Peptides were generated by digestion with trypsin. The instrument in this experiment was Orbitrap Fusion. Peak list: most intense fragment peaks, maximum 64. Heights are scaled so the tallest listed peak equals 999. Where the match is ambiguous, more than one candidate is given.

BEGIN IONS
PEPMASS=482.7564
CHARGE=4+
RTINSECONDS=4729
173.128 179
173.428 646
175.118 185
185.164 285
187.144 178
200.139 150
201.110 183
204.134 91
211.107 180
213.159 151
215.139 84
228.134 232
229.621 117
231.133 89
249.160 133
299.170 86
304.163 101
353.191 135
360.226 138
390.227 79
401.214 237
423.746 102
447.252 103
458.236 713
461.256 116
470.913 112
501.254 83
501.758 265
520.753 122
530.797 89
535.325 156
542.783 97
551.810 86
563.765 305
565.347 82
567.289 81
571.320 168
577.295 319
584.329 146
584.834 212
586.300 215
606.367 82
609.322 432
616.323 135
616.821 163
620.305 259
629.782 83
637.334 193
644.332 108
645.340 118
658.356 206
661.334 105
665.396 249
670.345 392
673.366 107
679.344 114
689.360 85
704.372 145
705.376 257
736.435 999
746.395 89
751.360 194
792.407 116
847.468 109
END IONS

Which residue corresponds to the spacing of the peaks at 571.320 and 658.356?
Between the peaks lies a gap of 87.036, matching serine (S), for which the residue mass is 87.032.

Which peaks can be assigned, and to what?
175.12 y1, 304.16 y2, 401.21 y3, 201.11 y3 2+, 458.24 y4, 229.62 y4 2+, 571.32 y5, 658.36 y6, 751.36 y13 2+, 213.16 b2, 461.26 b8 2+, 542.78 b9 2+, 586.30 b10 2+, 679.34 b12 2+, 577.30 b10-H2O 2+, 670.35 b12-H2O 2+, 185.16 a2

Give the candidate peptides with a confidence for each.
VLLTHGHYYSVSLGPER - 0.99